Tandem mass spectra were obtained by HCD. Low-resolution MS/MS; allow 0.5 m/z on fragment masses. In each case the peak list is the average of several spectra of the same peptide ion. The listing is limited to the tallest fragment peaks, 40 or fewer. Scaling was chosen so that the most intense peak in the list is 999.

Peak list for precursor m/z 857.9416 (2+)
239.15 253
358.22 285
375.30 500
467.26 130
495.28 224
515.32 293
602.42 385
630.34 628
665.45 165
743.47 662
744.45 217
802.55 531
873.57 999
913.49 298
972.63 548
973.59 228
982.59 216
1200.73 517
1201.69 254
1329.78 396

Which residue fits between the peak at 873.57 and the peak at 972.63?
Between the peaks lies a gap of 99.06, matching valine (V), for which the residue mass is 99.07.

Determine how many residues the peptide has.
It has 15 residues.

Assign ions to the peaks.
358.22 [a3 or y3-NH3] | 375.30 [y3] | 515.32 [b4] | 602.42 [y5] | 630.34 [b5] | 665.45 [y12++] | 743.47 [b6] | 744.45 [b6 iso1] | 802.55 [y7] | 873.57 [y8] | 913.49 [b8] | 972.63 [y9] | 973.59 [y9 iso1] | 982.59 [b9-H2O] | 1200.73 [y11] | 1201.69 [y11 iso1] | 1329.78 [y12]

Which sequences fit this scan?
FTHEDLVASLNLNNK
Match confidence: near certain, 99%
Not ruled out: -

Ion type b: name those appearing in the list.
b4, b5, b6 and b8.

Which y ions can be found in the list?
y3, y5, y7, y8, y9, y11 and y12.

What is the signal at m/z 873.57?
The signal at m/z 873.57 is annotated y8: the last 8 residues (ASLNLNNK), charge 1+.